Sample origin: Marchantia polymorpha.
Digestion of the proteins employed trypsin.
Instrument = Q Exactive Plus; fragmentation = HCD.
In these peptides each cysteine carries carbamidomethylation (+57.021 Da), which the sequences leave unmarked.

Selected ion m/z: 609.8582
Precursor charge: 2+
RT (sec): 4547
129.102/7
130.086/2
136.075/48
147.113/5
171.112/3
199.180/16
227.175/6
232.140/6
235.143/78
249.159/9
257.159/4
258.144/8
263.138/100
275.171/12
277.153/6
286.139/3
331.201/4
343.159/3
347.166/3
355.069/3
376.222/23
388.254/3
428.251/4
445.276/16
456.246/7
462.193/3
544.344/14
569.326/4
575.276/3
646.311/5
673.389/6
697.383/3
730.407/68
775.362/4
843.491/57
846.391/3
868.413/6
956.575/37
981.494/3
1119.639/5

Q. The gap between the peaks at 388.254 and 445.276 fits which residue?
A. For a gap of 57.022, the match is glycine (G), with residue mass 57.021.

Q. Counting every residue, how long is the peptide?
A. Residues: 11.

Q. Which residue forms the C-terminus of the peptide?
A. Lysine, written K.

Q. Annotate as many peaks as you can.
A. 147.11 -> y1 +K | 275.17 -> y2 +Q | 388.25 -> y3 +I | 445.28 -> y4 +G | 544.34 -> y5 +V | 673.39 -> y6 +E | 730.41 -> y7 +G | 843.49 -> y8 +I | 956.58 -> y9 +I | 1119.64 -> y10 +Y | 263.14 -> b2 +VY | 376.22 -> b3 +I | 129.10 -> y1-18 | 130.09 -> y1-17 | 257.16 -> y2-18 | 258.14 -> y2-17 | 428.25 -> y4-17 | 235.14 -> a2 | 171.11 -> int. IG | 199.18 -> int. II-28 | 227.18 -> int. II | 249.16 -> int. YI-28 | 277.15 -> int. YI | 286.14 -> int. GEV | 343.16 -> int. GEVG | 136.08 -> imm(Y)

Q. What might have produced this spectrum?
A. VYIIGEVGIQK
Assignment confidence: confident, 99%

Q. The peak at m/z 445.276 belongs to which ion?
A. Identity of m/z 445.276: y4 - the last 4 residues (GIQK), charge 1+.